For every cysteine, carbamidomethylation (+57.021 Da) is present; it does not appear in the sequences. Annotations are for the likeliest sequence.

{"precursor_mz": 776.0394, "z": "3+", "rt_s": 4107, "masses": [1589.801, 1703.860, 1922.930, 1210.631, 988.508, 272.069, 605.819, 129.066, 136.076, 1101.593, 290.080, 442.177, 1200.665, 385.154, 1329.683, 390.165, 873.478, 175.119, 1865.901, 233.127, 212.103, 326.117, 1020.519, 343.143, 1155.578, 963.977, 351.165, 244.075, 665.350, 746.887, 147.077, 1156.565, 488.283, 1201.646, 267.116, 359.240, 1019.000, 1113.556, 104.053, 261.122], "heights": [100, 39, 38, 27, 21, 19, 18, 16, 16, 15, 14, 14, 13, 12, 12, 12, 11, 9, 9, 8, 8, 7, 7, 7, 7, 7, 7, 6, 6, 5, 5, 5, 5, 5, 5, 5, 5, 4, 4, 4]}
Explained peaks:
136.076: immonium Y
175.119: y1
212.103: internal NP
233.127: internal PY-CO
261.122: internal PY
272.069: b2-H2O
290.080: b2
359.240: y3
385.154: b3-H2O
390.165: internal PYE
442.177: b4-H2O
488.283: y4
665.350: y11(2+)
746.887: y12(2+)
873.478: y7
988.508: y8
1019.000: y17(2+)
1101.593: y9
1200.665: y10
1329.683: y11
1589.801: y13
1703.860: y14
Putative IDs:
  ECLGYNPYEVLDEQKEAIR - 0.99
Modifications: only the fixed ones; Chemical formula: C101H156N26O35S; Precursor error: +0.7 ppm; Intensity explained: 66%; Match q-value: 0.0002; Order not fixed by the main ion series: E1-C2, L3-Y5, E13-K15, A17-I18

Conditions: Sample from Drosophila melanogaster. Recorded for this sample: strain: w1118; material: sperm from seminal vesicles; time: 7 days old; medium: cornmeal medium. Digestion protease: trypsin. Which instrument? Q Exactive.